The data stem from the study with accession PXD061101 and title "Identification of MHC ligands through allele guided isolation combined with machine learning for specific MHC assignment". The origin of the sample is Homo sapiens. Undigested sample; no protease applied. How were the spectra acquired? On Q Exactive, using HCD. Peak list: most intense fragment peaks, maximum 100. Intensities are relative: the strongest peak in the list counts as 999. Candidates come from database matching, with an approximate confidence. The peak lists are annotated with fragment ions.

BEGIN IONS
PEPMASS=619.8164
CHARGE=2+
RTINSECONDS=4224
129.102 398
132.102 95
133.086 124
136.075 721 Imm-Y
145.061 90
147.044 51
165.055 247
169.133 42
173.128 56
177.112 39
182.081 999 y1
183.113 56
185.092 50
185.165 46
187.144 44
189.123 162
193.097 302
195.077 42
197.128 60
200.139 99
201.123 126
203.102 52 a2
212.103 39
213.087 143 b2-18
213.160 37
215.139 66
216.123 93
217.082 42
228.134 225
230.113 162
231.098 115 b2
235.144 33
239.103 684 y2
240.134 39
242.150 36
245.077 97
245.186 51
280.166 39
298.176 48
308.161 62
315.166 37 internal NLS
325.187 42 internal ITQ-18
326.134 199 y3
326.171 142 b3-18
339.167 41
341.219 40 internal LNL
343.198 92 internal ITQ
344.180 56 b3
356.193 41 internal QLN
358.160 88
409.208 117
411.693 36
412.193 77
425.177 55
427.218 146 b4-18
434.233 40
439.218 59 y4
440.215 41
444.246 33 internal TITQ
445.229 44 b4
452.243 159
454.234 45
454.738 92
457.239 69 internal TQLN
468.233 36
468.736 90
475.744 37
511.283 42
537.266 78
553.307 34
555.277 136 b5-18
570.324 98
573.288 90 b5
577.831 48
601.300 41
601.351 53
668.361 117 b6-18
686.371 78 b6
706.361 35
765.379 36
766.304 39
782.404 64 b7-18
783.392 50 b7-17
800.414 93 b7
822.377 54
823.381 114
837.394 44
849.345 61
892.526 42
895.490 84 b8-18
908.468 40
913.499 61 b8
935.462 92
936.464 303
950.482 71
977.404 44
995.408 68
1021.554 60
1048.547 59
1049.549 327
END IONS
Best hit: ETITQLNLSGY
Reliability: very strong, 99%
Runners-up: none
Elemental formula: C54H87N13O20
Calculated monoisotopic mass: 1237.6190 Da
Error: -0.6 ppm
Explained intensity: 43%
Cleavages seen: 9 of 10
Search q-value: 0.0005
Order not fixed by the main ion series: E1-T2